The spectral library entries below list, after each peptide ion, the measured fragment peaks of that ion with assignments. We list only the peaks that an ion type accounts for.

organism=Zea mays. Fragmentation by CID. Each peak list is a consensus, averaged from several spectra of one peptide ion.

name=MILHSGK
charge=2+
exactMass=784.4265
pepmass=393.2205
	204.1370; 10 = y2
	217.1341; 8 = a2
	225.0942; 20 = internal HS
	245.1239; 14 = b2
	251.1503; 14 = internal LH
	282.1155; 10 = internal HSG
	291.1618; 34 = y3
	410.2057; 23 = y4-H2O
	428.2171; 100 = y4
	495.2784; 9 = b4
	523.2837; 19 = y5-H2O
	541.2968; 70 = y5
	582.2806; 16 = b5
	636.3703; 8 = y6-H2O
	654.3856; 44 = y6
//
Reliability: 99%

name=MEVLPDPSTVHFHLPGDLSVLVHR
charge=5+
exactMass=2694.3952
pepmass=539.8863
	233.0895; 54 = a2
	261.0836; 40 = b2
	360.1551; 49 = b3
	411.2383; 48 = y3
	470.2184; 25 = internal PGDLS
	473.2352; 19 = b4
	498.2747; 16 = y9 2+
	524.3237; 100 = y4
	546.8064; 45 = y10 2+
	594.7851; 25 = b11-H2O 2+
	623.3898; 47 = y5
	669.3256; 32 = internal PSTVHF
	685.3176; 15 = b6
	710.4167; 69 = y6
	823.5007; 38 = y7
	938.5277; 34 = y8
	995.5549; 46 = y9
	1092.6058; 75 = y10
//
Reliability: 99%

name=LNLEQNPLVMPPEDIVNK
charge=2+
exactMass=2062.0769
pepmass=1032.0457
	470.2538; 9 = b4
	598.3091; 11 = b5
	684.3519; 3 = a6
	695.3306; 11 = b6-NH3
	712.3521; 41 = b6
	717.3708; 5 = y6
	797.4065; 6 = y14 2+
	809.3994; 6 = b7
	814.4199; 7 = y7
	904.4713; 11 = b8-H2O
	911.4709; 100 = y8
	922.4851; 5 = b8
	1004.5253; 13 = b9-NH3
	1021.5496; 30 = b9
	1023.0129; 11 = p-H2O 2+
	1042.5128; 34 = y9
	1135.5735; 9 = b10-NH3
	1141.5800; 3 = y10
	1152.5959; 25 = b10
	1351.7166; 11 = y12
//
Reliability: 99%

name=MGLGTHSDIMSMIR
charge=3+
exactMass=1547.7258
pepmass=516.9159
	419.2394; 6 = y3
	506.2660; 28 = y4
	545.2545; 16 = y9 2+
	595.7783; 6 = y10 2+
	624.2883; 31 = y11 2+
	637.3075; 25 = y5
	671.8214; 6 = y12-H2O 2+
	680.8275; 26 = y12 2+
	700.3352; 13 = y13-H2O 2+
	709.3402; 100 = y13 2+
	750.3893; 11 = y6
	799.3273; 10 = b8
	865.4160; 13 = y7
	912.4131; 11 = b9
	952.4453; 30 = y8
	1089.5009; 7 = y9
//
Reliability: 99%